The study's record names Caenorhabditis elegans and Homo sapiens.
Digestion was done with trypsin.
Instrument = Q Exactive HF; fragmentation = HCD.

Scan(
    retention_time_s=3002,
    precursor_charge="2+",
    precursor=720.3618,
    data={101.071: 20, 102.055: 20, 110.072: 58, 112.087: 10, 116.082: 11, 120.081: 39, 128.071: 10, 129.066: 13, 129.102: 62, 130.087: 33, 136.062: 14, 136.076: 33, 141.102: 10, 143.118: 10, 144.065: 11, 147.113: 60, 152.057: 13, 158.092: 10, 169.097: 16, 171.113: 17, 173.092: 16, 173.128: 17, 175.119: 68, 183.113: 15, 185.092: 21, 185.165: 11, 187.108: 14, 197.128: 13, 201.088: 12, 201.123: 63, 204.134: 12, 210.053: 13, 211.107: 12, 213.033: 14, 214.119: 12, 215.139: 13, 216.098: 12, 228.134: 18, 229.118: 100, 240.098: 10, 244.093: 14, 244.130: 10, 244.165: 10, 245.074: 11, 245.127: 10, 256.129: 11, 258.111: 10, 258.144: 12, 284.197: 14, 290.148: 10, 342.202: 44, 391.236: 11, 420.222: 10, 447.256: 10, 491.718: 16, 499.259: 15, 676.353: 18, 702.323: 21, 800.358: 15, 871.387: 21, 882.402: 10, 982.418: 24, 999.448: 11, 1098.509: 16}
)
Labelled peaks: 229.118 b2 | 201.123 a2 | 129.102 y1-H2O | 147.113 y1 | 110.072 imm H | 342.202 b3 | 130.087 y1-NH3 | 982.418 y9-NH3 | 871.387 y8 | 101.071 imm Q | 102.055 imm E | 1098.509 y10 | 491.718 y9-NH3++ | 800.358 y7 | 499.259 y4 | 244.093 internal AGD | 211.107 b2-H2O | 999.448 y9
Assignment: DLLVQAGDEHNTK
Probability: 99%
Alternative assignments: none
Molecular formula: C60H98N18O23
Calculated monoisotopic mass: 1438.7052 Da
Precursor error: +2.7 ppm
Explained intensity: 47%
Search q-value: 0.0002
Protein: Pre-rRNA-processing protein pro-1 (pro-1, Q22006)
Protein positions: 269-281
Organism: Caenorhabditis elegans
Stretches of unproven order: D1-L2, G7-E9, H10-T12